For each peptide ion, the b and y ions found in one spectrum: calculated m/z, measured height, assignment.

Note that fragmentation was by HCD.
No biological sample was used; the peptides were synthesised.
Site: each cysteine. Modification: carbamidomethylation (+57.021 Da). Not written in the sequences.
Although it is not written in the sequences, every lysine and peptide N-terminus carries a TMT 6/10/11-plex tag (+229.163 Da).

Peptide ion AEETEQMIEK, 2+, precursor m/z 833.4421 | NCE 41
-----
301.207 [75.00%] = b1
376.276 [89.01%] = y1
430.250 [87.01%] = b2
505.318 [58.98%] = y2
559.292 [89.01%] = b3
618.402 [29.00%] = y3
660.340 [50.00%] = b4
749.443 [22.00%] = y4
789.383 [83.01%] = b5
877.501 [12.00%] = y5
917.441 [100.00%] = b6
1006.544 [5.00%] = y6
1048.482 [37.01%] = b7
1107.592 [5.00%] = y7
1161.566 [9.00%] = b8
1236.634 [3.00%] = y8
1290.609 [4.00%] = b9
1365.677 [2.00%] = y9
-----

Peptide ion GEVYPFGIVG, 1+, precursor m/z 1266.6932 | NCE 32
-----
175.108 [1.00%] = y2
287.192 [3.00%] = b1
416.234 [31.01%] = b2
515.303 [60.99%] = b3
589.334 [9.00%] = y6
678.366 [100.00%] = b4
752.398 [6.00%] = y7
775.419 [8.00%] = b5
922.487 [18.01%] = b6
979.509 [37.99%] = b7
1092.593 [28.00%] = b8
1191.661 [12.00%] = b9
-----

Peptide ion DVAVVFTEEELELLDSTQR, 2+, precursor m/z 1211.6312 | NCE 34
-----
175.119 [13.00%] = y1
345.197 [43.99%] = b1
404.225 [3.00%] = y3
444.266 [39.99%] = b2
491.257 [89.01%] = y4
515.303 [79.98%] = b3
606.284 [15.00%] = y5
614.371 [100.00%] = b4
713.440 [79.00%] = b5
719.368 [9.00%] = y6
832.452 [16.00%] = y7
860.508 [29.00%] = b6
1074.579 [10.00%] = y9
1090.598 [8.00%] = b8
1203.622 [17.00%] = y10
1219.641 [7.00%] = b9
1332.664 [7.00%] = y11
1348.683 [8.00%] = b10
1461.707 [11.00%] = y12
1562.754 [12.00%] = y13
1590.810 [5.00%] = b12
1703.894 [2.00%] = b13
1709.823 [14.00%] = y14
1808.891 [11.00%] = y15
1907.960 [3.00%] = y16
1932.005 [3.00%] = b15
1978.997 [2.00%] = y17
-----

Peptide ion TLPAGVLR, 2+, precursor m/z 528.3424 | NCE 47
-----
175.119 [100.00%] = y1
288.203 [11.00%] = y2
331.218 [77.00%] = b1
387.271 [3.00%] = y3
444.293 [93.02%] = y4
515.330 [7.00%] = y5
541.355 [3.00%] = b3
612.383 [58.98%] = y6
669.413 [73.00%] = b5
725.467 [12.00%] = y7
768.482 [10.00%] = b6
-----

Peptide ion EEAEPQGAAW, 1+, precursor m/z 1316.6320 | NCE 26
-----
359.213 [4.00%] = b1
488.255 [10.00%] = b2
559.292 [12.00%] = b3
629.304 [36.01%] = y6
688.335 [100.00%] = b4
758.347 [2.00%] = y7
785.388 [5.00%] = b5
913.446 [21.00%] = b6
958.427 [1.00%] = y9
970.468 [17.00%] = b7
1041.505 [47.00%] = b8
1112.542 [54.00%] = b9
-----

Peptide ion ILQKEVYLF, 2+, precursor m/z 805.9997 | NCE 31
-----
279.170 [3.00%] = y2
343.254 [18.01%] = b1
456.338 [9.00%] = b2
471.331 [6.00%] = b4++
535.852 [40.99%] = b5++
584.397 [7.00%] = b3
585.387 [62.99%] = b6++
666.918 [100.00%] = b7++
723.460 [70.02%] = b8++
941.655 [2.00%] = b4
1027.603 [5.00%] = y6
1070.697 [3.00%] = b5
1155.661 [5.00%] = y7
1169.766 [3.00%] = b6
1268.745 [13.00%] = y8
1332.829 [2.00%] = b7
-----

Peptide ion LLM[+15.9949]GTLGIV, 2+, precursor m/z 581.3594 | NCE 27
-----
118.086 [4.00%] = y1
231.170 [10.00%] = y2
288.192 [3.00%] = y3
343.254 [2.00%] = b1
456.338 [2.00%] = b2
603.374 [3.00%] = b3
660.395 [2.00%] = b4
761.443 [20.00%] = b5
874.527 [20.00%] = b6
931.548 [100.00%] = b7
1044.632 [5.00%] = b8
-----

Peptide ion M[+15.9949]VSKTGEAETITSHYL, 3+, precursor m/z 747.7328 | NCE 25
-----
295.165 [10.23%] = y2
432.224 [13.64%] = y3
460.786 [2.27%] = b4++
511.309 [1.14%] = b5++
519.256 [5.68%] = y4
539.820 [5.68%] = b6++
604.341 [5.68%] = b7++
620.304 [4.55%] = y5
639.860 [4.55%] = b8++
704.381 [100.00%] = b9++
733.388 [6.82%] = y6
754.905 [14.78%] = b10++
811.447 [14.78%] = b11++
839.946 [2.27%] = y13++
861.971 [17.05%] = b12++
883.462 [3.41%] = y14++
905.487 [28.41%] = b13++
932.996 [3.41%] = y15++
974.017 [7.96%] = b14++
1078.633 [4.55%] = b6
-----

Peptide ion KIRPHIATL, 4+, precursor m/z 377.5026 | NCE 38
-----
132.102 [31.01%] = y1
233.150 [6.00%] = y2
286.209 [3.00%] = b3+++
294.218 [4.00%] = b1++
318.560 [1.00%] = b4+++
350.760 [4.00%] = b2++
364.246 [100.00%] = b5+++
401.941 [46.00%] = b6+++
425.620 [29.00%] = b7+++
428.810 [11.00%] = b3++
459.303 [4.00%] = b8+++
477.337 [17.00%] = b4++
545.866 [98.00%] = b5++
587.428 [2.00%] = b1
602.408 [9.00%] = b6++
637.927 [3.00%] = b7++
700.512 [1.00%] = b2
953.666 [2.00%] = b4
-----

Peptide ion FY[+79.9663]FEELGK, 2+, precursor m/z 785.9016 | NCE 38
-----
376.276 [100.00%] = y1
377.239 [50.00%] = b1
433.297 [66.02%] = y2
546.381 [41.99%] = y3
620.268 [20.00%] = b2
675.424 [29.00%] = y4
767.337 [11.00%] = b3
804.466 [12.00%] = y5
896.379 [31.01%] = b4
951.535 [16.00%] = y6
1025.422 [40.99%] = b5
1138.506 [26.00%] = b6
1194.565 [18.99%] = y7
1195.527 [23.00%] = b7
-----

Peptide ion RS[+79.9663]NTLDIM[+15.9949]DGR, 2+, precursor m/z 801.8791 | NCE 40
-----
175.119 [13.00%] = y1
232.140 [100.00%] = y2
347.167 [5.00%] = y3
386.271 [18.99%] = b1
498.739 [5.00%] = b6++
607.287 [5.00%] = y5
996.471 [3.00%] = b6
-----

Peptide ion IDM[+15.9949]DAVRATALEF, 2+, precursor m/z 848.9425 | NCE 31
-----
166.086 [5.00%] = y1
295.129 [5.00%] = y2
343.254 [100.00%] = b1
458.281 [89.99%] = b2
523.779 [18.99%] = b7++
559.297 [5.00%] = b8++
605.317 [5.00%] = b3
609.821 [10.00%] = b9++
645.340 [23.00%] = b10++
701.882 [26.00%] = b11++
720.344 [38.99%] = b4
766.403 [83.01%] = b12++
791.381 [15.00%] = b5
807.436 [12.00%] = y7
890.449 [17.00%] = b6
977.541 [79.00%] = y9
1046.550 [5.00%] = b7
1092.568 [8.00%] = y10
1239.604 [16.00%] = y11
1354.631 [12.00%] = y12
1402.756 [4.00%] = b11
-----

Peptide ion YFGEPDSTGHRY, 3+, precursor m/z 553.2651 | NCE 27
-----
238.124 [2.00%] = y3++
266.635 [2.00%] = y4++
317.159 [4.00%] = y5++
338.182 [3.00%] = y2
360.675 [11.00%] = y6++
393.234 [5.00%] = b1
418.188 [1.00%] = y7++
466.715 [49.00%] = y8++
475.241 [5.00%] = y3
532.263 [22.00%] = y4
540.302 [10.00%] = b2
597.323 [27.00%] = b3
633.310 [16.00%] = y5
720.342 [26.00%] = y6
726.366 [100.00%] = b4
835.369 [18.99%] = y7
932.422 [18.01%] = y8
938.446 [13.00%] = b6
1025.478 [3.00%] = b7
-----